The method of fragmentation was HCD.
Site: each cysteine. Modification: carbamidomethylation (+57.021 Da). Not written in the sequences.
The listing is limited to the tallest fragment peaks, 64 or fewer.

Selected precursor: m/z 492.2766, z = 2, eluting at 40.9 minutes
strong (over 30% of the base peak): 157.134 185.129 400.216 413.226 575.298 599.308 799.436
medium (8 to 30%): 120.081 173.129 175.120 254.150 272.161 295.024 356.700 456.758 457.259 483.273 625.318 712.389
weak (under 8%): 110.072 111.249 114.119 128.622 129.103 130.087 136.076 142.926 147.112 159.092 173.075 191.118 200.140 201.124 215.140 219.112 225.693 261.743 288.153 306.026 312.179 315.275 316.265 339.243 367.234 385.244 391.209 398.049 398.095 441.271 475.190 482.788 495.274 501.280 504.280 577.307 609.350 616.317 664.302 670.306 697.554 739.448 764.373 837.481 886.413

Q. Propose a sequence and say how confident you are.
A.
1. ALSLWTHR - 99%

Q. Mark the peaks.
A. 110.072 is imm H, 157.134 is a2, 159.092 is imm W, 173.129 is int LS-CO, 175.120 is y1, 185.129 is b2, 201.124 is int LS, 254.150 is b3-H2O, 272.161 is b3, 312.179 is y2, 356.700 is y5++, 367.234 is b4-H2O, 385.244 is b4, 391.209 is y6-H2O++, 400.216 is y6++, 413.226 is y3, 456.758 is y7++, 457.259 is y7++ isotope, 483.273 is p-H2O++, 599.308 is y4, 712.389 is y5

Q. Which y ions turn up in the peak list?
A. y1, y2, y3, y4, y5, y6 and y7.

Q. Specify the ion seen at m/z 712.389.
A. m/z 712.389 is y5: the last 5 residues (LWTHR), charge 1+.

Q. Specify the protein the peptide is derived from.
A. Fanconi anemia group A protein (FANCA, O15360), residues 907 to 914.